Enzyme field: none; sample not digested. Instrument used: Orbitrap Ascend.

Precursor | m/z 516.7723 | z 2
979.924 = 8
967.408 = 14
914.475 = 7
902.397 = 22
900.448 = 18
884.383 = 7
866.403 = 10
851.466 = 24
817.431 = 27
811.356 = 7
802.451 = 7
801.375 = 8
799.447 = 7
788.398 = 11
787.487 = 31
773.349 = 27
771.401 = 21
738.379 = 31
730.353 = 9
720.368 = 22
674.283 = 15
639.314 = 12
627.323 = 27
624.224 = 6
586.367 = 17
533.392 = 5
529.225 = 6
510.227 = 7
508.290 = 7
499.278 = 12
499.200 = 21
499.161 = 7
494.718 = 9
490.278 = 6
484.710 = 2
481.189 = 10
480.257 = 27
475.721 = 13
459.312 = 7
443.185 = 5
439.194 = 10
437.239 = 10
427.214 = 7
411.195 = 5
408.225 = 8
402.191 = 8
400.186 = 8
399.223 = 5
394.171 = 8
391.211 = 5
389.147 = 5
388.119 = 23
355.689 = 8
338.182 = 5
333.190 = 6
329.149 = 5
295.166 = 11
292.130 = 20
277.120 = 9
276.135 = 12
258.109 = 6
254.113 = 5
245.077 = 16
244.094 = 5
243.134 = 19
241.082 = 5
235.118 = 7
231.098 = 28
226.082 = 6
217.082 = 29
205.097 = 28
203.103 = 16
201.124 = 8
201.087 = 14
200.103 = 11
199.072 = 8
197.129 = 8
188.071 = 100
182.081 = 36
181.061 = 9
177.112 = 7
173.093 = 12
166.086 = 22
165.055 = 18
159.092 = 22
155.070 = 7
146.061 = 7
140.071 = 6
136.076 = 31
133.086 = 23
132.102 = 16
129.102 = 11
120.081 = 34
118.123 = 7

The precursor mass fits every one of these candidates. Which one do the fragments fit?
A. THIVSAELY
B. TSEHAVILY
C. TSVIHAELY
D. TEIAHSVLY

D fits best. Matched b and y ions stand at 4 for A, 4 for B, 4 for C and 7 for D.

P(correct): 95%
Fragment annotation:
- y1+, 182.081
- b7+, 738.379
- imm(Y), 136.076
- b2+, 231.098
- b8+, 851.466
- b7-H2O+, 720.368
- a2+, 203.103
- b6+, 639.314
- y2+, 295.166
- y7+, 802.451